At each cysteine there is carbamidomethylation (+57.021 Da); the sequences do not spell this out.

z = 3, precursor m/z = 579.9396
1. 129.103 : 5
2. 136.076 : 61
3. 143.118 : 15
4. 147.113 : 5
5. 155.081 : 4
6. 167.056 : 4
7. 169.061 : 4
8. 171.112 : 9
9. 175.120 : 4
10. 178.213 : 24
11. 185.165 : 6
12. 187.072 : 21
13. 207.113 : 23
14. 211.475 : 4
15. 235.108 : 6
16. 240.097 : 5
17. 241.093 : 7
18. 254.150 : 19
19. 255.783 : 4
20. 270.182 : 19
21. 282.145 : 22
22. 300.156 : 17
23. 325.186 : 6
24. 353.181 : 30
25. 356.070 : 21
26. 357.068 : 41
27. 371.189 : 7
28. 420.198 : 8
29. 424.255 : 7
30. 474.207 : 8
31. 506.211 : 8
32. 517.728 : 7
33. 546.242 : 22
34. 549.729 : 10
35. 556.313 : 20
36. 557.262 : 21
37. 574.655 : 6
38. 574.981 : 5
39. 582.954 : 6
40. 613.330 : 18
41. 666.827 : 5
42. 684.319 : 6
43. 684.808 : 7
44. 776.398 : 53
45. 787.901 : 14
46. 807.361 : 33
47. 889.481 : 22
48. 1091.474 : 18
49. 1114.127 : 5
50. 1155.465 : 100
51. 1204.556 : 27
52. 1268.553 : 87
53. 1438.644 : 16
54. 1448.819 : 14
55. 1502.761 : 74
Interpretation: EGIAVLGSGM(ox)SYHNMR (0.99)
Chemical formula: C72H116N22O24S2 | Error: -0.3 ppm | Matched intensity: 54% | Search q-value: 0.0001 | Observed mass: 1736.797 Da | Stretches of unproven order: E1-G2, G9-M10, S11-Y12, N14-M15
Peak annotations: 136.076 immonium Y, 143.118 int(GI-CO), 169.061 b2-H2O, 171.112 int(GI), 175.120 y1, 187.072 b2, 270.182 int(VLG), 282.145 b3-H2O, 300.156 b3, 353.181 b4-H2O, 371.189 b4, 420.198 y3, 506.211 y8^2, 517.728 y9-CH4SO^2, 549.729 y9^2, 557.262 y4, 684.319 y12^2, 807.361 y6, 1091.474 y10-CH4SO, 1155.465 y10, 1204.556 y11-CH4SO, 1268.553 y11, 1438.644 y13

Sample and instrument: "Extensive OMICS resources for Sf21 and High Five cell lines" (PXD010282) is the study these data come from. Species listed for the study: Spodoptera frugiperda and Trichoplusia ni. Recorded for this sample: strain: High Five; material: cells; extract: tryptic peptides, high pH reversed-phase prefractionated; method: MaxQuant Andromeda peak list, HCD FTMS. Cleaved with trypsin. Charge deconvolution was applied to those fragments whose charge was readable.